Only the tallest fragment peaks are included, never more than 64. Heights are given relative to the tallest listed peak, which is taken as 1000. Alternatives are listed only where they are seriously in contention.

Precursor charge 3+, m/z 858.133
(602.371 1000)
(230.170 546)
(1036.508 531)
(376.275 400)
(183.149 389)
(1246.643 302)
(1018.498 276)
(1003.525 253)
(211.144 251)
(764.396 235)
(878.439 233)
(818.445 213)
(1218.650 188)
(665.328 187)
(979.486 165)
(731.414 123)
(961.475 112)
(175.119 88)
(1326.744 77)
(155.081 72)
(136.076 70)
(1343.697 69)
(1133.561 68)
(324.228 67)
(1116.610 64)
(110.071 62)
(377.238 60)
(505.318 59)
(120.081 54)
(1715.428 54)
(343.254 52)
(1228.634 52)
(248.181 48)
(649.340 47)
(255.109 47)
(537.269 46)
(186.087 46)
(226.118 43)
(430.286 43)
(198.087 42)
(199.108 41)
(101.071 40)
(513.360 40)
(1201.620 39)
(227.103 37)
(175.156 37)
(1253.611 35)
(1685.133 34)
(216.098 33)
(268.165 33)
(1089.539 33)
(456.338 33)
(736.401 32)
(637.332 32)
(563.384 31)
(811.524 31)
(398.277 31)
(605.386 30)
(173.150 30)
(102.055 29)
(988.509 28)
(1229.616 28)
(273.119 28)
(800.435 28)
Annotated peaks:
m/z 376.275: y1 +K(+229.16)
m/z 505.318: y2 +E
m/z 602.371: y3 +P
m/z 731.414: y4 +E
m/z 818.445: y5 +S
m/z 1003.525: y7 +GQ
m/z 1116.610: y8 +L
m/z 1326.744: y10 +PL
m/z 377.238: b1 +(+229.16)-F
m/z 537.269: b2 +C(+57.02)
m/z 665.328: b3 +Q
m/z 764.396: b4 +V
m/z 878.439: b5 +N
m/z 979.486: b6 +T
m/z 1036.508: b7 +G
m/z 1133.561: b8 +P
m/z 1246.643: b9 +L
m/z 1343.697: b10 +P
m/z 800.435: y5-H2O
m/z 961.475: b6-H2O
m/z 1018.498: b7-H2O
m/z 1228.634: b9-H2O
m/z 1229.616: b9-NH3
m/z 637.332: a3
m/z 736.401: a4
m/z 1218.650: a9
m/z 155.081: int. GP
m/z 183.149: int. PL-CO
m/z 186.087: int. GQ
m/z 198.087: int. NT-H2O
m/z 199.108: int. EP-CO
m/z 211.144: int. PL
m/z 216.098: int. NT
m/z 227.103: int. EP
m/z 255.109: int. NTG-H2O
m/z 268.165: int. GPL
m/z 273.119: int. NTG
m/z 324.228: int. LPL
m/z 101.071: imm Q
m/z 102.055: imm E
m/z 120.081: imm F
m/z 230.170: tag ion
Match: (+229.16)-FC(+57.02)QVNTGPLPLLGQSEPEK(+229.16)
Confidence: 0.99
Modifications: a TMT 6/10/11-plex tag on the N-terminus, carbamidomethylation on C2 and a TMT 6/10/11-plex tag on K19 | Calculated monoisotopic mass: 2571.3773 Da | Intensity explained: 88% | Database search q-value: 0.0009 | From protein: D-glutamate cyclase, mitochondrial (DGLUCY, Q7Z3D6) | Taxon: Homo sapiens | Observed mass: 2571.377 Da | Stretches of unproven order: G13-Q14

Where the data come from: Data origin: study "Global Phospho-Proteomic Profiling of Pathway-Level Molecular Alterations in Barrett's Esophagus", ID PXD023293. Sampled organism(s): Homo sapiens. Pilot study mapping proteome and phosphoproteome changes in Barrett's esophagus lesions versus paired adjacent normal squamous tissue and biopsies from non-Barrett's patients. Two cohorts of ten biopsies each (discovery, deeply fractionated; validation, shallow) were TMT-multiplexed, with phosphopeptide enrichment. Conditions of this sample: material: esophageal biopsy; multiplexed: Barrett's esophagus, paired adjacent normal and non-Barrett's control biopsies. Digested with trypsin. Instrument | Q Exactive HF-X. The software merged each recognised isotope cluster into one peak at charge 1.